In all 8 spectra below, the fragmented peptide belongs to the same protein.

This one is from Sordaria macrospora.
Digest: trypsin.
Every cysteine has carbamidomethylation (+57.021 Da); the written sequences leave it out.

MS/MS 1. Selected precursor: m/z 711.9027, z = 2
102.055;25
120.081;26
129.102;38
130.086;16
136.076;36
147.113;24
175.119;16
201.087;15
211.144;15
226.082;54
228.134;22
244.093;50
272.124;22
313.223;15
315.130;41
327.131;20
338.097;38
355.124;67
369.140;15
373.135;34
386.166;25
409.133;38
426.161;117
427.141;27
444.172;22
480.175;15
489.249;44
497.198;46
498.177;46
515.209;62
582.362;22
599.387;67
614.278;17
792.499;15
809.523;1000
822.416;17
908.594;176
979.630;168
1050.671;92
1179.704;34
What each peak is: a1 = 102.06; y1 = 175.12; internal-EA = 201.09; internal-PI = 211.14; b2-H2O = 226.08; b2 = 244.09; internal-EAA = 272.12; internal-NEA = 315.13; b3-H2O = 355.12; b3 = 373.14; internal-NEAA = 386.17; b4-H2O = 426.16; b4-NH3 = 427.14; b4 = 444.17; b5-H2O = 497.20; b5-NH3 = 498.18; b5 = 515.21; y5-NH3 = 582.36; y5 = 599.39; b6 = 614.28; y7-NH3 = 792.50; y7 = 809.52; y8 = 908.59; y9 = 979.63; y10 = 1050.67; y11 = 1179.70
ID: ENEAAVPIPLITR - 99%

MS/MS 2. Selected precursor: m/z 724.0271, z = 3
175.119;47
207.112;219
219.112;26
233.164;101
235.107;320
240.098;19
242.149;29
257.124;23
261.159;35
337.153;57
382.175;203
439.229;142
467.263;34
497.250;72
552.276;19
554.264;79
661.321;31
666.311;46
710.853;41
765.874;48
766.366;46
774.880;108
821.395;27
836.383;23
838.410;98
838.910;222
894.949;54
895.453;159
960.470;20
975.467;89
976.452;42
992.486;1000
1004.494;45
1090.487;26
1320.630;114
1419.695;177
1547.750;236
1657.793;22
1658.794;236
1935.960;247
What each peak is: y1 = 175.12; a2 = 207.11; internal-AF = 219.11; internal-FL-CO = 233.16; b2 = 235.11; internal-LQ = 242.15; internal-QQ = 257.12; internal-FL = 261.16; b3 = 382.18; y3 = 439.23; internal-PANRD = 554.26; y13-NH3(2+) = 765.87; y14(2+) = 838.41; y15(2+) = 894.95; y8-NH3 = 975.47; y8 = 992.49; y9-NH3 = 1090.49; y11 = 1320.63; y12 = 1419.70; y13 = 1547.75; y14-H2O = 1657.79; y14-NH3 = 1658.79; y16 = 1935.96
ID: YAFLQQVNVDPANRDTYR - 99%

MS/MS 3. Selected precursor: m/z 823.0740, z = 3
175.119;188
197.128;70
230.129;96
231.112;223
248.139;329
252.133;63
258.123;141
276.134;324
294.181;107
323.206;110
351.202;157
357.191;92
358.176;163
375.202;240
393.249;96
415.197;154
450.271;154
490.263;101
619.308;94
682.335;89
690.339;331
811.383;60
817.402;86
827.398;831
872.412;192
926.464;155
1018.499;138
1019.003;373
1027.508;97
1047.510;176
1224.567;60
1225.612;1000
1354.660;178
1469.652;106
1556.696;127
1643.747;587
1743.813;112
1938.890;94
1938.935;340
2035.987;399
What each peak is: y1 = 175.12; internal-PV = 197.13; a2 = 248.14; internal-GPP = 252.13; b2-H2O = 258.12; b2 = 276.13; internal-PPV = 294.18; internal-VGPP = 351.20; b3-H2O = 357.19; b3-NH3 = 358.18; b3 = 375.20; internal-PPVV = 393.25; b4-NH3 = 415.20; y4 = 490.26; y5 = 619.31; y6 = 690.34; precursor-NH3(3+) = 817.40; y7 = 827.40; y8 = 926.46; y19(2+) = 1018.50; y9 = 1027.51; y11 = 1225.61; y12 = 1354.66; y15 = 1643.75; y18 = 1938.94; y19 = 2035.99
ID: QFVGPPVVSSDEPTTVHAETVDR - 99%

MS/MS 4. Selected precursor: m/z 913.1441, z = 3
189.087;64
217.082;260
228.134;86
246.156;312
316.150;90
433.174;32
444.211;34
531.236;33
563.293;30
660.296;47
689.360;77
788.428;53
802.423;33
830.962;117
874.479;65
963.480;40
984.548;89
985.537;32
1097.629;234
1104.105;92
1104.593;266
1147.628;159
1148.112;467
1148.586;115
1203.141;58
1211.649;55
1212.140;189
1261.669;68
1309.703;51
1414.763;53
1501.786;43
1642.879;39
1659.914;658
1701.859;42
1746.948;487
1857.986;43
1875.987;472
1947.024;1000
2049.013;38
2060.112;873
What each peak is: a2 = 189.09; b2 = 217.08; internal-VQ = 228.13; y2 = 246.16; b3 = 316.15; b4 = 444.21; b5 = 531.24; internal-PPRPD = 563.29; b6-H2O = 660.30; y7 = 689.36; y8 = 788.43; y10 = 984.55; y11 = 1097.63; y21(2+) = 1104.11; y23-NH3(2+) = 1203.14; y23(2+) = 1211.65; y13 = 1309.70; y16-NH3 = 1642.88; y16 = 1659.91; y17 = 1746.95; y18-H2O = 1857.99; y18 = 1875.99; y19 = 1947.02; y20 = 2060.11
ID: SEVQSFLAESPPRPDLPVVGASIDAR - 99%

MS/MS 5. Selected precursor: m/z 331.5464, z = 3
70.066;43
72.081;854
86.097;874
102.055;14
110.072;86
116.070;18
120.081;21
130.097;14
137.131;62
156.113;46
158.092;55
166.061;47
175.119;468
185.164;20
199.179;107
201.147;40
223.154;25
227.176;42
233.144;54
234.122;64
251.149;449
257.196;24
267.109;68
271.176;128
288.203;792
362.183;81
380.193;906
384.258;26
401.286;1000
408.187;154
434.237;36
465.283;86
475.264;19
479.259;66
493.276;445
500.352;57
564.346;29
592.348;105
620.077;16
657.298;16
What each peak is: imm V = 72.08; imm L/I = 86.10; imm E = 102.06; imm H = 110.07; y1-NH3 = 158.09; y1 = 175.12; internal-II-CO = 199.18; y3(2+) = 201.15; a2 = 223.15; internal-II = 227.18; b2 = 251.15; internal-HE = 267.11; y2-NH3 = 271.18; y2 = 288.20; b3-H2O = 362.18; b3 = 380.19; y3-NH3 = 384.26; y3 = 401.29; a4 = 465.28; b4-H2O = 475.26; internal-HELV = 479.26; b4 = 493.28; y4 = 500.35; a5 = 564.35; b5 = 592.35
ID: LHELVIIR - 99%

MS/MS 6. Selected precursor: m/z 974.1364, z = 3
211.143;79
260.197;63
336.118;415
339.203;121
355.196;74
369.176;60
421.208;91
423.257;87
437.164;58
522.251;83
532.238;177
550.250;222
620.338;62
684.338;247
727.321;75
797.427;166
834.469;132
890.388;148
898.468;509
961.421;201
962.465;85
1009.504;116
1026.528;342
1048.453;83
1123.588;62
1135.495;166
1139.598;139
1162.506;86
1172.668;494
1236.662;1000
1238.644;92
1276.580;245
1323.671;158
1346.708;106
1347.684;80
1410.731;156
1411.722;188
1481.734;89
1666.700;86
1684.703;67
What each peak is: internal-PL = 211.14; y2 = 260.20; b3 = 336.12; internal-PLQ = 339.20; internal-PEK = 355.20; y3 = 423.26; b5-H2O = 532.24; b5 = 550.25; y5-CH4SO = 620.34; y5 = 684.34; internal-PEKEEN = 727.32; y6 = 797.43; y7-CH4SO = 834.47; y7 = 898.47; y8-NH3 = 1009.50; y8 = 1026.53; y9 = 1139.60; y10-CH4SO = 1172.67; y10 = 1236.66; b11 = 1276.58; y12 = 1410.73; b15-H2O = 1666.70
ID: YGDLTPEKEENYASSPLQTLNM[+15.9949]YIK - 99%

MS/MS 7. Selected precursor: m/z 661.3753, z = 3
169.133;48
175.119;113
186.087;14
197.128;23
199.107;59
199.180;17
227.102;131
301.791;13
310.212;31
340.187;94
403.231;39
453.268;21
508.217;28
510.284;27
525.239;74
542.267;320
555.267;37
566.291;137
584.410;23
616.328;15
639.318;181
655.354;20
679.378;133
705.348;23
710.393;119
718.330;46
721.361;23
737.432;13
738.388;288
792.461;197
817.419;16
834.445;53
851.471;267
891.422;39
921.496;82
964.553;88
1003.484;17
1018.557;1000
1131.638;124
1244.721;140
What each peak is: internal-PV-CO = 169.13; y1 = 175.12; internal-NA = 186.09; internal-PV = 197.13; internal-PE-CO = 199.11; internal-PE = 227.10; internal-PVI = 310.21; y5(2+) = 340.19; y3 = 403.23; internal-IIPE = 453.27; b5-NH3 = 525.24; b5 = 542.27; y4 = 566.29; internal-PELLY = 616.33; b6 = 639.32; y5 = 679.38; a7 = 710.39; b7-NH3 = 721.36; b7 = 738.39; y6 = 792.46; b8-NH3 = 834.45; b8 = 851.47; y7 = 921.50; b9 = 964.55; y8 = 1018.56; y9 = 1131.64; y10 = 1244.72
ID: NKNANPVIIPELLYLDR - 99%

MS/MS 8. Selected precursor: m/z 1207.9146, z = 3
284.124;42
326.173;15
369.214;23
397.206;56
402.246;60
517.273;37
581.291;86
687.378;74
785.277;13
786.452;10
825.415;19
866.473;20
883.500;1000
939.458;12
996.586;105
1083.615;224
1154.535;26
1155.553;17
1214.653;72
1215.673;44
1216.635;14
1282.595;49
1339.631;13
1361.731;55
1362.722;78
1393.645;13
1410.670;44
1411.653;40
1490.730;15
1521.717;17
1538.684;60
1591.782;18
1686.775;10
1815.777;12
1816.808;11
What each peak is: b3 = 284.12; internal-PDL = 326.17; a4 = 369.21; b4 = 397.21; y3 = 402.25; y4 = 517.27; b6 = 581.29; y6 = 687.38; y7 = 786.45; b8 = 825.42; y8-NH3 = 866.47; y8 = 883.50; b9 = 939.46; y9 = 996.59; y10 = 1083.62; b11 = 1154.54; y11 = 1214.65; b12 = 1282.60; b13 = 1339.63; y12 = 1361.73; b14-NH3 = 1393.65; b14 = 1410.67
ID: APDLPSPFNSQQGAQFEDTTEFMSLPVGLDNLR - 99%

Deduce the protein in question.
ubiquitinyl hydrolase 1 (SMACR_08750, A0A8S9A009).

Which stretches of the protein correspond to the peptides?
LHELVIIR (54-61), YGDLTPEKEENYASSPLQTLNMYIK (188-212), SEVQSFLAESPPRPDLPVVGASIDAR (289-314), YAFLQQVNVDPANRDTYR (359-376), APDLPSPFNSQQGAQFEDTTEFMSLPVGLDNLR (550-582), NKNANPVIIPELLYLDR (923-939), ENEAAVPIPLITR (976-988), QFVGPPVVSSDEPTTVHAETVDR (1175-1197).

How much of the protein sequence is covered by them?
163 of 1205 residues, which is 14%.